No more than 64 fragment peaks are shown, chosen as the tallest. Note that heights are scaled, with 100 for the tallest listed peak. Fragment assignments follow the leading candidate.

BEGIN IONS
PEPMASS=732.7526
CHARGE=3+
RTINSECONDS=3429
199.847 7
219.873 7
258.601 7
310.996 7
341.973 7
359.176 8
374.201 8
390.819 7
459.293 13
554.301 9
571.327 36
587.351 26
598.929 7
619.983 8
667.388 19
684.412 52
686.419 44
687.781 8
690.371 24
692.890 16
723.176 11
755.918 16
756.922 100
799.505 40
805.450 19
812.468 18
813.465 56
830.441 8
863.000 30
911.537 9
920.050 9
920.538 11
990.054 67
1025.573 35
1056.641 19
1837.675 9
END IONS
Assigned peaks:
mz,ion
756.92,y16^2
813.47,y17^2
684.41,b6
686.42,y6
799.51,y7
571.33,b5
863.00,y18^2
587.35,y5
667.39,b6-NH3
1056.64,y10
812.47,b8
692.89,y14^2
459.29,y4
554.30,b5-NH3
359.18,b3
Best hit: MNILVIGAN[Deamidated]GGVGSLLVQQLAK
Certainty: moderate, 80%
Runners-up: anything else, very low, 20%

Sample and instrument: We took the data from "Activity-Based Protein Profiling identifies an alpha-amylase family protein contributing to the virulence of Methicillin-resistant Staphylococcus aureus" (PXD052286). The biological material was derived from Staphylococcus aureus. Conditions of this sample: strain: USA300 JE2; material: cells; medium: tryptic soy agar with 100 mM MgCl2; time: 24 h growth; extract: streptavidin enrichment of probe-labelled proteins. The peptides result from digestion with trypsin. The measurements used LTQ Orbitrap as the mass spectrometer and CID for fragmentation.